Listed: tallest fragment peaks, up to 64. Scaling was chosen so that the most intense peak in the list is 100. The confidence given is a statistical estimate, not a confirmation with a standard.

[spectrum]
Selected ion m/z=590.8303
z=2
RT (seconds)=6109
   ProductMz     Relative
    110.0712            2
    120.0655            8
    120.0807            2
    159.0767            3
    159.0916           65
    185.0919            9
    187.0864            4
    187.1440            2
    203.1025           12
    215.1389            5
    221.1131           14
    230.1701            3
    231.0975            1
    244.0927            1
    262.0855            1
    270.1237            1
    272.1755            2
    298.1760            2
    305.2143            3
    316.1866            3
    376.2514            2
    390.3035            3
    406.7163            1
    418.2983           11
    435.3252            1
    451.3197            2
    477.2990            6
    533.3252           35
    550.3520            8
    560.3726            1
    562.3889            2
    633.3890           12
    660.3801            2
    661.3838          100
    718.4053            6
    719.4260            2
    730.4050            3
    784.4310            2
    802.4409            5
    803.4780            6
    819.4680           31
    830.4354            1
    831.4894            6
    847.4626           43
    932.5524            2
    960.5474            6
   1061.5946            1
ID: [TMTpro]-LDQWLTT
Est. probability: 0.99
Modifications: a TMTpro tag on the N-terminus
Chemical formula: C48[13C]7H86N10[15N]2O16
Precursor error: +0.0 ppm
Precursor neutral mass: 1179.646 Da
Fragment annotation:
m/z 120.0655: y1
m/z 159.0916: W immonium
m/z 187.1440: int. LT-CO
m/z 203.1025: y2-H2O
m/z 215.1389: int. LT
m/z 221.1131: y2
m/z 244.0927: int. DQ
m/z 305.2143: whole tag
m/z 316.1866: y3-H2O
m/z 390.3035: a1
m/z 418.2983: b1
m/z 533.3252: b2
m/z 633.3890: a3
m/z 661.3838: b3
m/z 819.4680: a4
m/z 830.4354: b4-NH3
m/z 847.4626: b4
m/z 932.5524: a5
m/z 960.5474: b5
m/z 1061.5946: b6

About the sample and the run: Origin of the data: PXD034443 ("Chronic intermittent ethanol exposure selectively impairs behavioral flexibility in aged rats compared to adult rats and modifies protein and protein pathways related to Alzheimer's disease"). Organism of origin: Rattus norvegicus. The sample: material: hippocampus; time: young adult (8 weeks old at start); tmt mix: ethanol gavage and water gavage rats; fraction: 8. Digestion: trypsin. Instrument used: Q Exactive HF.